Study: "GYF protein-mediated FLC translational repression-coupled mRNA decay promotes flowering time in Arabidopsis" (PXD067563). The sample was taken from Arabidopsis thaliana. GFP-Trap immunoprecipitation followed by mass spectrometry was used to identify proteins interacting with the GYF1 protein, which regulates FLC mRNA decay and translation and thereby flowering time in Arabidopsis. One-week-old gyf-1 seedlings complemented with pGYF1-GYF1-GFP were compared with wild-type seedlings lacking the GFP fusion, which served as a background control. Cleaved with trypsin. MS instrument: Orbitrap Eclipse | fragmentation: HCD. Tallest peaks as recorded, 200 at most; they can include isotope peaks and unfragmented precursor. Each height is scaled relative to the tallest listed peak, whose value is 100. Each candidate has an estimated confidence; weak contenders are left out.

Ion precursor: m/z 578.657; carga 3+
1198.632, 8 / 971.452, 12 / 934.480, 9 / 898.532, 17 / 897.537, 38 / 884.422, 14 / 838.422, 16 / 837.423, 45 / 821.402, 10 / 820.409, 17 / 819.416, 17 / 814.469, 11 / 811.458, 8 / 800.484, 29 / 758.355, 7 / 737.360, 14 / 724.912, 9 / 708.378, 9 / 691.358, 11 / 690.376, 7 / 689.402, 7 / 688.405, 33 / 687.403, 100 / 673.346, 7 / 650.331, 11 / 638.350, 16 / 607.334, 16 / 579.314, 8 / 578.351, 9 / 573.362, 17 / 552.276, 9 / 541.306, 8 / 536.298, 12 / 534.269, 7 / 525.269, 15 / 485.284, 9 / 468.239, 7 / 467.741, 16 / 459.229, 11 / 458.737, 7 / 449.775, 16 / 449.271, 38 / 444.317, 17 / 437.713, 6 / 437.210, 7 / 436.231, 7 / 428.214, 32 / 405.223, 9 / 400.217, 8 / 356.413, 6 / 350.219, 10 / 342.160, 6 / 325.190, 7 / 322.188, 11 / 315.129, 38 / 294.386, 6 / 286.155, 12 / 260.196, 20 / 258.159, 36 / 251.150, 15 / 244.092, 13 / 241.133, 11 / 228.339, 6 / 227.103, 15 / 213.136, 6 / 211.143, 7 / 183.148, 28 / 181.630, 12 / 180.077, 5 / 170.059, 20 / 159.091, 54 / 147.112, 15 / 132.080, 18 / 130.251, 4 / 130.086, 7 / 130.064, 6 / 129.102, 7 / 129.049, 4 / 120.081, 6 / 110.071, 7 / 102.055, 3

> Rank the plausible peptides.
1. WVLHATEPINEAIIK: high

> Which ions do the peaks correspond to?
y6 687.403, imm(W) 159.091, b7 837.423, y8^2 449.271, internal NEA 315.129, y8 897.537, a2 258.159, y6 13C 688.405, internal INEA 428.214, y7 800.484, internal PI-CO 183.148, y2 260.196, y8 13C 898.532, y5 573.362, y4 444.317, b7-H2O 819.416, b8^2 467.741, b7 13C 838.422, internal PINEAI 638.350, b5 607.334, y8^2 13C 449.775, internal EP 227.103, internal LH 251.150, internal PINEA 525.269, y1 147.112, internal NE 244.092, b4 536.298, b2 286.155, internal LHA 322.188, internal VLH 350.219, b6 708.378, y13^2 724.912, b8 934.480, internal PI 211.143, b8-H2O^2 458.737, imm(H) 110.071, b8^2 13C 468.239, y1-NH3 130.086, b6-H2O 690.376, y6 13C2 689.402, y1-H2O 129.102, imm(E) 102.055

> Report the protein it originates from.
Phosphomevalonate kinase, peroxisomal (PMK, Q9C6T1), residues 377 to 391 (shared; other genes: 7).

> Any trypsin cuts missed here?
No missed cleavages.

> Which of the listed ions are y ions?
y1, y2, y4, y5, y6, y7, y8 and y13.